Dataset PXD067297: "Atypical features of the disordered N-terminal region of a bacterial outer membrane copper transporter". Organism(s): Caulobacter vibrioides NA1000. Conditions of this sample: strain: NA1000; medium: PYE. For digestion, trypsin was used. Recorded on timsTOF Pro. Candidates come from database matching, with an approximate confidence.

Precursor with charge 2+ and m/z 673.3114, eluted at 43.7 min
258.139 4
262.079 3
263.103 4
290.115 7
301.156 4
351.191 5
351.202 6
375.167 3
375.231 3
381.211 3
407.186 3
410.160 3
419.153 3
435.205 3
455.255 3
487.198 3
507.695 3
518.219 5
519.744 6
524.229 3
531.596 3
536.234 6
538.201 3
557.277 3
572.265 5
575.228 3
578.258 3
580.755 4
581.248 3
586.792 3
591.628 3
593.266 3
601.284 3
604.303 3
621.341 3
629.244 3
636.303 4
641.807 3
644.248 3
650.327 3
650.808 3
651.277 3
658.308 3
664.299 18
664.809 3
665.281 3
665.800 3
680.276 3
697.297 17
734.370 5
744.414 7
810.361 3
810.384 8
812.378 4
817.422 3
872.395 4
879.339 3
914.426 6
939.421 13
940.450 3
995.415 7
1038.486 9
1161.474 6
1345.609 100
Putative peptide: GSYVELFDMER [high, 99%]
PTMs: none; Mass error: +4.6 ppm; Share of listed intensity explained: 53%; Bonds covered: 6 of 10; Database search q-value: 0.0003; Organism: Caulobacter vibrioides; Order not shown by the fragments: G1-S2, F7-D8, M9-R11
Ion assignments: 435.205 -> y3 | 697.297 -> y5 | 810.384 -> y6 | 939.421 -> y7 | 1038.486 -> y8 | 519.744 -> y8^2 | 601.284 -> y9^2 | 407.186 -> b4 | 536.234 -> b5 | 680.276 -> y5-17 | 290.115 -> b3-18 | 518.219 -> b5-18 | 664.299 -> parent-18^2 | 1345.609 -> parent